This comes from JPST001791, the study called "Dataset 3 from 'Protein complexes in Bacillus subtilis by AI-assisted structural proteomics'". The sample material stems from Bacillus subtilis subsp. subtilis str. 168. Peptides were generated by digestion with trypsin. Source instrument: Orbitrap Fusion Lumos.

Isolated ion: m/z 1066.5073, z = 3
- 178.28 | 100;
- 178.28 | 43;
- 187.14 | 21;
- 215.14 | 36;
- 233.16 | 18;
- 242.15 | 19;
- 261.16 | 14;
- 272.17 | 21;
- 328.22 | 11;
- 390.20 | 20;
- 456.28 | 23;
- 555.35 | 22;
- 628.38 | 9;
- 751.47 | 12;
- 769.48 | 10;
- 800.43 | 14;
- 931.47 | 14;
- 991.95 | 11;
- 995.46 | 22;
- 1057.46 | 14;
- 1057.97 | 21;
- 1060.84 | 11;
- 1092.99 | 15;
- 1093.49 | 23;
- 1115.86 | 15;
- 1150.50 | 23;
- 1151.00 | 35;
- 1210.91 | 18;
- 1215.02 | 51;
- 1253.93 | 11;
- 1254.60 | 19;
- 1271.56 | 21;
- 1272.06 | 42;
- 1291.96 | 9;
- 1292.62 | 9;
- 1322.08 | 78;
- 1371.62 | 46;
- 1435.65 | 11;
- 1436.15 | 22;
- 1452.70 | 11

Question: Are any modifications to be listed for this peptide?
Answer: None.

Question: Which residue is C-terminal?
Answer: R, that is, arginine.

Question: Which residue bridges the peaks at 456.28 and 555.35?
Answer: The residue mass of valine (V) is 99.07, which matches the gap of 99.07.

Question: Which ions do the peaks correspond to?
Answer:
* 1322.08 = y23++
* 1215.02 = y21++
* 1371.62 = y24++
* 1272.06 = y22++ isotope
* 215.14 = b2
* 1151.00 = y20++ isotope
* 1093.49 = y19++ isotope
* 456.28 = b4
* 1150.50 = y20++
* 1436.15 = y25++ isotope
* 555.35 = b5
* 272.17 = y2
* 1271.56 = y22++
* 187.14 = a2
* 1057.97 = y18++ isotope
* 242.15 = internal LQ
* 1092.99 = y19++
* 931.47 = y8
* 1057.46 = y18++
* 800.43 = y7
* 751.47 = b7-H2O
* 1435.65 = y25++
* 328.22 = b3
* 1060.84 = precursor-NH3+++
* 991.95 = y17++
* 769.48 = b7
* 628.38 = y5

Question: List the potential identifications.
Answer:
1. TLLQVTLEDAMDADETFEMLMGDKVEPR (prob. 99%)

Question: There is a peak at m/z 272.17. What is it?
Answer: m/z 272.17, ion y2, the last 2 residues (PR), charge 1+.